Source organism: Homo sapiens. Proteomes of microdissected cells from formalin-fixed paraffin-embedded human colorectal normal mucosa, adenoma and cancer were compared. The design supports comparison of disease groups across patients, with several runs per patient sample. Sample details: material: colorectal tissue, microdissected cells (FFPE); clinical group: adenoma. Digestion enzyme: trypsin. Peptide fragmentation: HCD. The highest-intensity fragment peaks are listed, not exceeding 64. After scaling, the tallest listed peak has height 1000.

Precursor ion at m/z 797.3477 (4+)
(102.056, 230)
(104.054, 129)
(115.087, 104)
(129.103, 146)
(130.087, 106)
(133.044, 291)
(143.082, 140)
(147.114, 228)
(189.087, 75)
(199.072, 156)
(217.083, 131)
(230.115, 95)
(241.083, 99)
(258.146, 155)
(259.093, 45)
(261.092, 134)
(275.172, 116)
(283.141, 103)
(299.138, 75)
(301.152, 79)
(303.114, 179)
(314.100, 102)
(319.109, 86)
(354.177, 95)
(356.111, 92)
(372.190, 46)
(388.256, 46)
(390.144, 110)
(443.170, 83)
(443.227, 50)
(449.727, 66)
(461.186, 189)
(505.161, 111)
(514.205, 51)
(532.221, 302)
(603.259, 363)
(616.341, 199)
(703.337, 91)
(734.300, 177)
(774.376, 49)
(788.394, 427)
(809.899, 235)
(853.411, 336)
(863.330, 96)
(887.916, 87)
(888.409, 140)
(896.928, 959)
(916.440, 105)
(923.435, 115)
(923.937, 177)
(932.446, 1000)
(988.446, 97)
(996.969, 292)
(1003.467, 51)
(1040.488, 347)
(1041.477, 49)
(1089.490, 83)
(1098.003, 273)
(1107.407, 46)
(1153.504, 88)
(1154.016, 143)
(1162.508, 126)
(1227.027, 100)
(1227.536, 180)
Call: AAC(cam)SAAAMEEDSEASSSRIGDSSQGDNNLQK, probability 0.99
Molecular formula: C122H200N40O56S2 | Theoretical neutral mass: 3185.3473 Da | Precursor error: +4.5 ppm | Intensity explained: 93% | Backbone bonds with an ion: 22 of 30 | Protein match: Ubiquitin-protein ligase E3A (UBE3A, Q05086) | Residues: 196-226 | Organism: Homo sapiens
Annotated peaks: 102.056 [immonium E], 104.054 [immonium M], 115.087 [a2], 129.103 [y1-H2O], 130.087 [y1-NH3], 133.044 [immonium C(cam)], 143.082 [b2], 147.114 [y1], 189.087 [internal-SE-CO], 199.072 [internal-SE-H2O], 217.083 [internal-SE], 230.115 [internal-SAA], 241.083 [internal-EE-H2O], 258.146 [y2-NH3], 259.093 [internal-EE], 261.092 [internal-ME], 275.172 [y2], 301.152 [internal-SAAA], 303.114 [b3], 319.109 [internal-AC(cam)S], 388.256 [y3], 390.144 [b4], 443.170 [b5-H2O], 449.727 [y8-H2O++], 461.186 [b5], 505.161 [internal-MEED], 514.205 [b6-H2O], 532.221 [b6], 603.259 [b7], 616.341 [y5], 734.300 [b8], 788.394 [y7], 809.899 [y15++], 853.411 [y16++], 863.330 [b9], 887.916 [y17-H2O++], 888.409 [y17-NH3++], 896.928 [y17++], 916.440 [y8], 923.435 [y18-H2O++], 923.937 [y18-NH3++], 932.446 [y18++], 988.446 [y19-NH3++], 996.969 [y19++], 1003.467 [y9], 1040.488 [y20++], 1089.490 [y21-NH3++], 1098.003 [y21++], 1107.407 [b11], 1153.504 [y22-H2O++], 1154.016 [y22-NH3++], 1162.508 [y22++], 1227.027 [y23++], 1227.536 [y23++ isotope]